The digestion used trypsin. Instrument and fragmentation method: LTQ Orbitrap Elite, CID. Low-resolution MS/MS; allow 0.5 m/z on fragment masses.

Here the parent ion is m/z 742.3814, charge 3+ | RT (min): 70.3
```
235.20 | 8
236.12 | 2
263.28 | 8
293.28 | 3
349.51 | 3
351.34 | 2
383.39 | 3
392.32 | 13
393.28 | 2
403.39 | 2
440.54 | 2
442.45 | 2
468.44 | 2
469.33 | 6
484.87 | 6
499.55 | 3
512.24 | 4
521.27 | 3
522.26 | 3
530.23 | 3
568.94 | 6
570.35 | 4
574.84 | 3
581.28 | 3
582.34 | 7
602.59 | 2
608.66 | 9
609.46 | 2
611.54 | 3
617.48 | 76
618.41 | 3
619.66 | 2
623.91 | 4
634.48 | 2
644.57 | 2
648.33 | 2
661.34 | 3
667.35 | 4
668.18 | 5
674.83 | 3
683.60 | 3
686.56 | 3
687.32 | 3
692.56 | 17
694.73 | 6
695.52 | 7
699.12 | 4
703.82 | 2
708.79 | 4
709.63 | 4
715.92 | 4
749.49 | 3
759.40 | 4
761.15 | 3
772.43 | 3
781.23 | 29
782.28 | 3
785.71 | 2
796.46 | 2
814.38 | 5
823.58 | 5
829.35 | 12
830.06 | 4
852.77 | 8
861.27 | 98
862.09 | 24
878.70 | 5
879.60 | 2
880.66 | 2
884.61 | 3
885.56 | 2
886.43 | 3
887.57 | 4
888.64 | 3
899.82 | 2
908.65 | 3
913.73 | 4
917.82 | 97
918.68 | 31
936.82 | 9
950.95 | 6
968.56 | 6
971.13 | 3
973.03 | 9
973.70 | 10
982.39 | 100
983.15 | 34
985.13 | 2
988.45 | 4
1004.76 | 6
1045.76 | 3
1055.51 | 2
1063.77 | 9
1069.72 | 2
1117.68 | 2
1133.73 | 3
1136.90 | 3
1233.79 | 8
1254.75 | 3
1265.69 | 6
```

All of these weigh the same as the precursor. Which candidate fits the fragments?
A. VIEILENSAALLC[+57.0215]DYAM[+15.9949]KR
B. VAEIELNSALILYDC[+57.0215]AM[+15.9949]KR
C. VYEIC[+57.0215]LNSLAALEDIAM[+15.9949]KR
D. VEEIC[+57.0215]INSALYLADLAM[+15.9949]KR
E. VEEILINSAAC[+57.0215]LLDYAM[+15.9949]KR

Answer: C (VYEIC[+57.0215]LNSLAALEDIAM[+15.9949]KR).

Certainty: 99%
Fragment ions:
521.27 y(4)
634.48 y(5)
749.49 y(6)
1133.73 y(10)
781.23 y(14)++
861.27 y(15)++
917.82 y(16)++
982.39 y(17)++
1063.77 y(18)++
263.28 b(2)
392.32 b(3)
973.03 y(17)-H2O++
608.66 b(11)-H2O++
235.20 a(2)
617.48 b(11)++ or y(5)-NH3
852.77 b(15)++ or y(15)-NH3++
393.28 b(3) M+1